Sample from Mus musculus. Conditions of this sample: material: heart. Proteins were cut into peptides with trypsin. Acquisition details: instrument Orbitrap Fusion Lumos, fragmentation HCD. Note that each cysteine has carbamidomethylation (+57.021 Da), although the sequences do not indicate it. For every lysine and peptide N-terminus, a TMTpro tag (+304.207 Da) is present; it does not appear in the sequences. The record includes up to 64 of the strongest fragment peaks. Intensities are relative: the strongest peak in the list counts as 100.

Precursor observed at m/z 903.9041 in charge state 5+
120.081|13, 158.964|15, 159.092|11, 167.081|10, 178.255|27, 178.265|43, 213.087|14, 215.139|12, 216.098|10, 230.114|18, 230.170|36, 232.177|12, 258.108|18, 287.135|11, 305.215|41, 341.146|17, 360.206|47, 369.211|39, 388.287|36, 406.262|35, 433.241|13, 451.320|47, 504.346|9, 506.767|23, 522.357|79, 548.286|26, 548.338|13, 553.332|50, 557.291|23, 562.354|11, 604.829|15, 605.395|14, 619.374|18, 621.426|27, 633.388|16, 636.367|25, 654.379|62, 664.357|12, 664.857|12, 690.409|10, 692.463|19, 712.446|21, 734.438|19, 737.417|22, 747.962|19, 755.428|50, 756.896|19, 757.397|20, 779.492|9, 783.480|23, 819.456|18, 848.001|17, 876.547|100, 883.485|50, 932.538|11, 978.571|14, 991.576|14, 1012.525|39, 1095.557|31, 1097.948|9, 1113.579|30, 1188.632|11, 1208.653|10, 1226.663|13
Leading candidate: TFTTQETITNAETAKEWFLEAAKDPSAVAK
Probability: 99%
Mods: only the fixed ones
Monoisotopic mass: 4514.4691 Da
Error: +3.3 ppm
Bonds covered: 19 of 29
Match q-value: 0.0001
Precursor neutral mass: 4514.484 Da
Order taken from the database: T9-L19
Peaks accounted for: imm(F) at 120.081; imm(W) at 159.092; int DP at 213.087; int TI at 215.139; int TN at 216.098; int TQ at 230.114; int QE at 258.108; int TNA at 287.135; cleaved tag at 305.215; b1 at 406.262; y1 at 451.320; y2-H2O at 504.346; y2 at 522.357; int KD at 548.338; b2 at 553.332; int KE at 562.354; int TAK at 605.395; int AKD at 619.374; y3 at 621.426; int AKE at 633.388; b3-H2O at 636.367; b3 at 654.379; int AAKD at 690.409; y4 at 692.463; y8++ at 712.446; int ETAK at 734.438; b4-H2O at 737.417; y9++ at 747.962; b4 at 755.428; y5 at 779.492; y10++ at 783.480; y11++ at 848.001; y6 at 876.547; b5 at 883.485; y7 at 991.576; b6 at 1012.525; b7-H2O at 1095.557; b7 at 1113.579; b8-H2O at 1208.653; b8 at 1226.663